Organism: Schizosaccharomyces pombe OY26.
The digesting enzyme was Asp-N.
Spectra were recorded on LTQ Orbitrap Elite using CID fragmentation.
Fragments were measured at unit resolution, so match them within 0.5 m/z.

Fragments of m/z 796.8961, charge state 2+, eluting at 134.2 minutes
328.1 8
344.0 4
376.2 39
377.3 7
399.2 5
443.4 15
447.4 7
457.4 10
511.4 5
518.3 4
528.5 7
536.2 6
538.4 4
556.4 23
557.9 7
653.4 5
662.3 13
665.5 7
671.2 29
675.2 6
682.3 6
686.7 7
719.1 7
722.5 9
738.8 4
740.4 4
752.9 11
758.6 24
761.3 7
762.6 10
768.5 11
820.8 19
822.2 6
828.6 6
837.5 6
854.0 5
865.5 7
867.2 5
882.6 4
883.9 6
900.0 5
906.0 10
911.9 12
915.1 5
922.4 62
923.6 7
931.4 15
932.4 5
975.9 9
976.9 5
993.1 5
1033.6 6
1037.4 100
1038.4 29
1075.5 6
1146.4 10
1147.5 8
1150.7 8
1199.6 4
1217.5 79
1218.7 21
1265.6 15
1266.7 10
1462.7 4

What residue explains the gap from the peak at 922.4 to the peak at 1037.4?
The distance between the peaks is 115.0, which fits the residue mass of aspartate (D), 115.0.

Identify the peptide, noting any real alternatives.
1. DVIDLDPYGSAAPFL (0.99)

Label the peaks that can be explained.
328.1 -> b3; 376.2 -> y3; 377.3 -> y3 13C; 518.3 -> y5; 556.4 -> b5; 662.3 -> y7; 671.2 -> b6; 740.4 -> a7; 768.5 -> b7; 922.4 -> y9; 923.6 -> y9 13C; 931.4 -> b8; 932.4 -> b8 13C; 1037.4 -> y10; 1038.4 -> y10 13C; 1075.5 -> b10; 1146.4 -> b11; 1147.5 -> b11 13C; 1199.6 -> b12-H2O; 1217.5 -> b12; 1218.7 -> b12 13C; 1265.6 -> y12; 1266.7 -> y12 13C

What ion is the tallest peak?
That peak, m/z 1037.4, is y10: the last 10 residues (DPYGSAAPFL), charge 1+.

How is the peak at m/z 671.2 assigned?
The ion b6 gives the peak at m/z 671.2; it corresponds to the first 6 residues (DVIDLD), charge 1+.

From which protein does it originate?
tRNA (guanine(26)-N(2))-dimethyltransferase (trm1, Q9P804), residues 196 to 210.

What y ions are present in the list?
y3, y5, y7, y9, y10 and y12.